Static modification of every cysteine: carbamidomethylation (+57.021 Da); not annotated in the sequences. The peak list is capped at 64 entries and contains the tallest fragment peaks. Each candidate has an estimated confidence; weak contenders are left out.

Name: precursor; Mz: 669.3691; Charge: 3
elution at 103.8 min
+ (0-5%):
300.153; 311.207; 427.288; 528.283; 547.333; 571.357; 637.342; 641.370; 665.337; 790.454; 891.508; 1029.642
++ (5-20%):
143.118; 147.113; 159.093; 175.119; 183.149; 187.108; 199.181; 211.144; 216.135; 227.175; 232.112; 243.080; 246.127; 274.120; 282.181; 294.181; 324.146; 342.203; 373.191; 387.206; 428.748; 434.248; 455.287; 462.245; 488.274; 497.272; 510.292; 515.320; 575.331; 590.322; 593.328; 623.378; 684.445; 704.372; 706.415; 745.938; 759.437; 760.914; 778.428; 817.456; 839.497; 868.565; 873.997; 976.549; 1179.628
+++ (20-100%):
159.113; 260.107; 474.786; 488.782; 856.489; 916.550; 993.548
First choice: VCLLLDIWHPGLTAIER
Estimated confidence: 99%
Lower-ranked matches: none in contention
Modified residues: only the fixed ones
Molecular formula: C92H148N24O24S
Theoretical neutral mass: 2005.0819 Da
Error: +1.8 ppm
Protein match: Beta-hydroxylase, aspartyl/asparaginyl family (MXAN_4419, Q1D433)
Location: 227-243
Organism: Myxococcus xanthus
Neutral mass: 2005.085 Da
Order not fixed by the main ion series: V1-C2, D6-I7, G11-E16
Explained peaks:
159.093: Imm-W
175.119: y1
232.112: a2
260.107: b2
342.203: internal LLD
373.191: b3
387.206: internal CLL
428.748: y8++
455.287: internal LLLD
497.272: y9++
528.283: internal LDIW
590.322: y10++
704.372: y12++
759.437: y7
760.914: y13++
817.456: y14++
856.489: y8
873.997: y15++
993.548: y9
1179.628: y10
Probably co-isolated: SVSKLPGLGHIPIIGELFK (3+), giving y1 147.113, b2 187.108, y2 294.181, b5 515.320, y5 593.328, y6 706.415, b9 839.497, y8 916.550

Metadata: The sample was obtained from Myxococcus xanthus DK 1622. Sample conditions: strain: DK1622 derivative. Digestion: trypsin. The instrument used was Q Exactive.